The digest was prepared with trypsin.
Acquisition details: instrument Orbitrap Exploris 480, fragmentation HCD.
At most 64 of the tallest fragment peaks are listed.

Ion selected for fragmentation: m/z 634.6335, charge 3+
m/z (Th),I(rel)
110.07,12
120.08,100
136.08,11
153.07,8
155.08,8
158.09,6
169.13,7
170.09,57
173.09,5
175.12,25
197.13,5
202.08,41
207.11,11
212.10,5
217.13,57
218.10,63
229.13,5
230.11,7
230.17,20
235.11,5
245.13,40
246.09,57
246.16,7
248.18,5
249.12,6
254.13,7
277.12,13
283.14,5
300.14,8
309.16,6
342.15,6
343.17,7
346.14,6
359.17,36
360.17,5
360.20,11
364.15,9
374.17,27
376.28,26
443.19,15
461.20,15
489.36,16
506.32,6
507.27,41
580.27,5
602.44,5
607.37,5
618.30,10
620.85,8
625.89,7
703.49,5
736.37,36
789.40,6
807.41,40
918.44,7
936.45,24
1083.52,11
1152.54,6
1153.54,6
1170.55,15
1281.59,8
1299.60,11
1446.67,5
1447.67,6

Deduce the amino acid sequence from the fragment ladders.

In neutral form, the 3+ precursor at m/z 634.6335 has a mass of 1900.879 Da.

Beginning at water plus a proton (19.018), read the y ions from the C-terminus:
y1 175.12: +156.10 = R
y2 246.16: +71.04 = A
y3 360.20: +114.04 = N
y4 507.27: +147.07 = F
y6 736.37: +229.10 = possibly Q + T (order not shown)
y7 807.41: +71.04 = A
y8 936.45: +129.04 = E
y9 1083.52: +147.07 = F
y10 1170.55: +87.03 = S
y11 1299.60: +129.05 = E
y12 1446.67: +147.07 = F
From: last y ion; to: whole peptide (MH+); difference: 455.22 = a gap of unknown composition

Beginning at a proton (1.007), read the b ions from the N-terminus:
b2 246.09: +245.08 = possibly M + N (order not shown)
b3 359.17: +113.08 = L/I

Joining the ladders at b 359.17 and y 1446.67: 97.05 = P

Putting the steps together: [245.08 Da]LPFESFEA[229.10 Da]FNAR. This is not a full sequence. Read L as L or I.

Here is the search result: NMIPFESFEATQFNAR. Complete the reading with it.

The gap of 245.08 is NM, calculated 245.083.
The gap of 229.10 is TQ, calculated 229.106.
Peptide mass: 1900.878 Da (calculated).

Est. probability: 0.99
Fragment annotation:
imm F 120.08
AT-H2O internal 155.08
y1-NH3 158.09
AT internal 173.09
y1 175.12
SF-CO internal 207.11
TQ-H2O internal 212.10
PF-CO internal 217.13
a2 218.10
y2-NH3 229.13
TQ internal 230.11
SF internal 235.11
PF internal 245.13
b2 246.09
y2 246.16
FE-CO internal 249.12
FE internal 277.12
b3-NH3 342.15
y3-NH3 343.17
FES-H2O internal 346.14
b3 359.17
y6-NH3++ 360.17
y3 360.20
FES internal 364.15
PFE internal 374.17
PFES internal 461.20
y4 507.27
y5-NH3 618.30
y6 736.37
y7-H2O 789.40
y7 807.41
y8-H2O 918.44
y8 936.45
y9 1083.52
y10-H2O 1152.54
y10-H2O isotope 1153.54
y10 1170.55
y11-H2O 1281.59
y11 1299.60
y12 1446.67
y12 isotope 1447.67